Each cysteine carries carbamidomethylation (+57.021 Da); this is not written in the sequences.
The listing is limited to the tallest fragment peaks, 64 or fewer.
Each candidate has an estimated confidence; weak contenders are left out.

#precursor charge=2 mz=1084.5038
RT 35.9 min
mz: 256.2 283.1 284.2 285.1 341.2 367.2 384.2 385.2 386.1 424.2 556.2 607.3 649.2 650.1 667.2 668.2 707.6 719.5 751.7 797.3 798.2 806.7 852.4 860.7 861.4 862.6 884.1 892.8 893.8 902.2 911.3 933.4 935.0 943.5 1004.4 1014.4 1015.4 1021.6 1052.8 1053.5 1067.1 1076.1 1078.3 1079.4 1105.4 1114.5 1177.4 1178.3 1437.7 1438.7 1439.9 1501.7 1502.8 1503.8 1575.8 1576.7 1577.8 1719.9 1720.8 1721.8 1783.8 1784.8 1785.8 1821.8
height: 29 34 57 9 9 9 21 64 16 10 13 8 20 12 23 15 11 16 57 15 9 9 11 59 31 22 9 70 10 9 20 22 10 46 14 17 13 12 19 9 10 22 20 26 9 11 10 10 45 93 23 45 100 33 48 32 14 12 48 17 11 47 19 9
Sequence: PWTPGQPGGLVGCPGSGGSPM(+15.99)R
Est. probability: 0.80
Other candidates: PWTPGQPGGLVGCP(+15.99)GSGGSPMR (0.05)
These differ only in where the modification sits.
From protein: Insulin receptor substrate 2 (IRS2, Q9Y4H2)
Protein positions: 1219-1240
Taxon: Homo sapiens
Peak identities (top candidate):
ion	m/z
a_2	256.2
b_2	284.2
b_3-18	367.2
b_3	385.2
b_3 isotope	386.1
b_6-18	649.2
y_16^2+	751.7
y_9	861.4
y_9 isotope	862.6
y_19^2+	892.8
y_10-17	1004.4
y_10	1021.6
y_11	1078.3
y_12	1177.4
y_16	1501.7
y_19	1783.8

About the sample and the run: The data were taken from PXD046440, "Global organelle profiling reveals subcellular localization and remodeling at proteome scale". The study's record names Homo sapiens and Human coronavirus OC43. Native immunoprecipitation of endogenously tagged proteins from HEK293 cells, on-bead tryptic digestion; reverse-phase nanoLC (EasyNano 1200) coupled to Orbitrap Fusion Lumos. Conditions of this sample: strain: HEK293; material: cells. Proteins were subjected to digestion with trypsin. Tandem mass spectra were obtained on Orbitrap Fusion Lumos by means of HCD fragmentation. MS2 resolution: low (0.5 m/z tolerance).